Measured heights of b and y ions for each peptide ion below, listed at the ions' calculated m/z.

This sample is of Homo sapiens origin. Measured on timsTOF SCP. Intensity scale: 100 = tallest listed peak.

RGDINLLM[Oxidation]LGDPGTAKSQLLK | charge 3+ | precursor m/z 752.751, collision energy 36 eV
m_z 260.197 | abundance 4 | annotation y2 / m_z 391.730 | abundance 49 | annotation b7(2+) / m_z 442.241 | abundance 17 | annotation b4 / m_z 444.779 | abundance 50 | annotation y8(2+) / m_z 465.247 | abundance 44 | annotation b8(2+) / m_z 501.340 | abundance 17 | annotation y4 / m_z 521.816 | abundance 100 | annotation y10(2+) / m_z 550.300 | abundance 34 | annotation b10(2+) /
m_z 556.284 | abundance 35 | annotation b5 / m_z 579.330 | abundance 20 | annotation y11(2+) / m_z 588.372 | abundance 37 | annotation y5 / m_z 607.841 | abundance 9 | annotation y12(2+) / m_z 664.383 | abundance 46 | annotation y13(2+) / m_z 669.368 | abundance 27 | annotation b6 / m_z 716.466 | abundance 15 | annotation y6 / m_z 782.452 | abundance 23 | annotation b7 /
m_z 787.504 | abundance 9 | annotation y7 / m_z 888.551 | abundance 17 | annotation y8 / m_z 929.487 | abundance 20 | annotation b8 / m_z 942.486 | abundance 12 | annotation b18(2+) / m_z 1042.571 | abundance 11 | annotation b9 / m_z 1042.625 | abundance 39 | annotation y10 / m_z 1214.620 | abundance 5 | annotation b11

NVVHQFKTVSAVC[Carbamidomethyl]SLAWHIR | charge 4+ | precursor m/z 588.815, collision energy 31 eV
m_z 214.119 | abundance 30 | annotation b2 / m_z 288.203 | abundance 41 | annotation y2 / m_z 306.174 | abundance 30 | annotation y4(2+) / m_z 341.693 | abundance 27 | annotation y5(2+) / m_z 398.235 | abundance 45 | annotation y6(2+) / m_z 425.262 | abundance 43 | annotation y3 / m_z 450.246 | abundance 45 | annotation b4 / m_z 477.761 | abundance 29 | annotation b8(2+) /
m_z 521.766 | abundance 37 | annotation y8(2+) / m_z 570.812 | abundance 4 | annotation b10(2+) / m_z 578.305 | abundance 28 | annotation b5 / m_z 606.330 | abundance 24 | annotation b11(2+) / m_z 606.819 | abundance 40 | annotation y10(2+) / m_z 611.341 | abundance 100 | annotation y4 / m_z 650.335 | abundance 19 | annotation y11(2+) / m_z 655.864 | abundance 31 | annotation b12(2+) /
m_z 682.378 | abundance 83 | annotation y5 / m_z 725.373 | abundance 31 | annotation b6 / m_z 795.462 | abundance 35 | annotation y6 / m_z 814.440 | abundance 37 | annotation y14(2+) / m_z 835.938 | abundance 25 | annotation b15(2+) / m_z 853.468 | abundance 26 | annotation b7 / m_z 882.494 | abundance 28 | annotation y7 / m_z 964.496 | abundance 9 | annotation b17(2+) /
m_z 1042.525 | abundance 25 | annotation y8 / m_z 1053.584 | abundance 9 | annotation b9 / m_z 1310.722 | abundance 9 | annotation b12

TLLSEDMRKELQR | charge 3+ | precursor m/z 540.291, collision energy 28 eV
m_z 215.139 | abundance 64 | annotation b2 / m_z 416.262 | abundance 50 | annotation y3 / m_z 480.774 | abundance 100 | annotation y7(2+) / m_z 646.325 | abundance 90 | annotation y10(2+) / m_z 702.867 | abundance 81 | annotation y11(2+)